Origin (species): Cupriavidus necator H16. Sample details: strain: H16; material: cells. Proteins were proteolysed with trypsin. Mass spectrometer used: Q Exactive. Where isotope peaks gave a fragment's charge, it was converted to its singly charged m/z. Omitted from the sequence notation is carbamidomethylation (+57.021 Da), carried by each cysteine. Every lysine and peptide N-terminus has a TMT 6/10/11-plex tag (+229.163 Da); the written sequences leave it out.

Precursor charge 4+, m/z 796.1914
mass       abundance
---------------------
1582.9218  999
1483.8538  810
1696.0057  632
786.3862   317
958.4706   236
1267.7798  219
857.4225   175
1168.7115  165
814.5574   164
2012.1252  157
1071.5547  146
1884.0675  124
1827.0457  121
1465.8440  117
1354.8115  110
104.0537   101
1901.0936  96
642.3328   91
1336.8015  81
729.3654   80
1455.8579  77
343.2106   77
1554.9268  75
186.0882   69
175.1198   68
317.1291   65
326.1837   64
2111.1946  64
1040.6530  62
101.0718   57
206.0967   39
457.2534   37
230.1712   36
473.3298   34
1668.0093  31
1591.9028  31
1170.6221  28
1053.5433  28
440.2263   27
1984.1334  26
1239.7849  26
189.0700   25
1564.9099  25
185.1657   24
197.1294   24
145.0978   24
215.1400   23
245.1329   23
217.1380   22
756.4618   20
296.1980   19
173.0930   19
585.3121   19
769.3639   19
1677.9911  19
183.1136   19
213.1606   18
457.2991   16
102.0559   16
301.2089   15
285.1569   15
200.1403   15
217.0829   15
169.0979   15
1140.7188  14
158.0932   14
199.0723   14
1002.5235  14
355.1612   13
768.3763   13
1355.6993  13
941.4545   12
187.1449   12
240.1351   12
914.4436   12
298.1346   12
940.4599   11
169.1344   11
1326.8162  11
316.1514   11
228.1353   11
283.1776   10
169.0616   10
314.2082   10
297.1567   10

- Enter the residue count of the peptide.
  The peptide has 27 residues.

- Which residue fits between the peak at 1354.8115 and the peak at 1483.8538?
  Observed 129.0423, residue mass 129.0426, matched to glutamate (E).

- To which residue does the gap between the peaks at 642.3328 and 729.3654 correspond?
  The gap is 87.0326, which matches serine (S), residue mass 87.0320.

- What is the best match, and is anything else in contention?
  AGVKPEQVSEVIMGQVLTAGSGQNPAR, 0.99

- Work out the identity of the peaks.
  1582.92 b11, 1483.85 b10, 1696.01 b12, 786.39 y8, 958.47 y10, 1267.78 b8, 857.42 y9, 1168.71 b7, 814.56 b4, 2012.13 b15, 1071.55 y11, 1884.07 b14, 1827.05 b13, 1465.84 b10-H2O, 1354.81 b9, 104.05 imm M, 642.33 y6, 1336.80 b9-H2O, 729.37 y7, 1455.86 a10, 343.21 y3, 1554.93 a11, 186.09 int(GQ), 175.12 y1, 317.13 int(MGQ), 326.18 y3-NH3, 2111.19 b16, 1040.65 b6, 101.07 imm Q, 457.25 y4, 230.17 whole tag, 1668.01 a12, 1170.62 y12, 1053.54 y11-H2O, 440.23 y4-NH3, 1984.13 a15, 1239.78 a8, 189.07 int(MG), 1564.91 b11-H2O, 185.17 int(VI-CO), 197.13 int(LT-H2O), 145.10 int(TA-CO), 215.14 int(LT), 245.13 int(IM), 217.14 int(IM-CO), 296.20 int(VLT-H2O), 173.09 int(TA), 585.31 y5, 769.36 y8-NH3, 1677.99 b12-H2O, 213.16 int(VI), 457.30 b3, 102.06 imm E, 301.21 b1, 285.16 int(GQV), 200.14 int(QV-CO), 217.08 int(SE), 169.10 int(PA), 1140.72 a7, 158.09 y1-NH3, 199.07 int(SE-H2O), 355.16 int(PEQ), 768.38 y8-H2O, 1355.70 y14, 187.14 int(LT-CO), 940.46 y10-H2O, 1326.82 a9, 316.15 int(VSE), 228.14 int(QV), 314.21 int(VLT)